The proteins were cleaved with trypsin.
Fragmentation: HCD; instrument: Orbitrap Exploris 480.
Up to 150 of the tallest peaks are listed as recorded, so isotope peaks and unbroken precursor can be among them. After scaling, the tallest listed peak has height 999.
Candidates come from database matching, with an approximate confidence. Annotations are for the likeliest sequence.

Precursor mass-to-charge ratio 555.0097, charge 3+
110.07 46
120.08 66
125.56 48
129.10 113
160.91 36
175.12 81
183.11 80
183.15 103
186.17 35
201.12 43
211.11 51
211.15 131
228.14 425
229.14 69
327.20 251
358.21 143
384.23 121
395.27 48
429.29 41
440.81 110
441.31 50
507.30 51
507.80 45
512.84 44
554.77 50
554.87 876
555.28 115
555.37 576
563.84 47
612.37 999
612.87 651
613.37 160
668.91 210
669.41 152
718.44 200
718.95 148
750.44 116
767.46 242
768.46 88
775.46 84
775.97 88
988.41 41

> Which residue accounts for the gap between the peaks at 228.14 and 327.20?
Difference 99.06, in line with valine (V) (residue mass 99.07).

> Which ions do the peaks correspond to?
y1 (175.12); y6 (767.46); y6++ (384.23); y8++ (507.30); y9++ (563.84); y10++ (612.37); y11++ (668.91); y12++ (718.44); y13++ (775.46); b2 (228.14); b3 (327.20); y6-NH3 (750.44); b2-NH3 (211.11); internal IP-CO (183.15); internal IP (211.15); internal PLF (358.21); imm F (120.08); b2 13C (229.14); y8++ 13C (507.80); y10++ 13C (612.87); y10++ 13C2 (613.37); y11++ 13C (669.41); y12++ 13C (718.95); y6 13C (768.46); y13++ 13C (775.97)

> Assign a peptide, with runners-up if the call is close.
- LNVIPLFVPPLRER - almost certain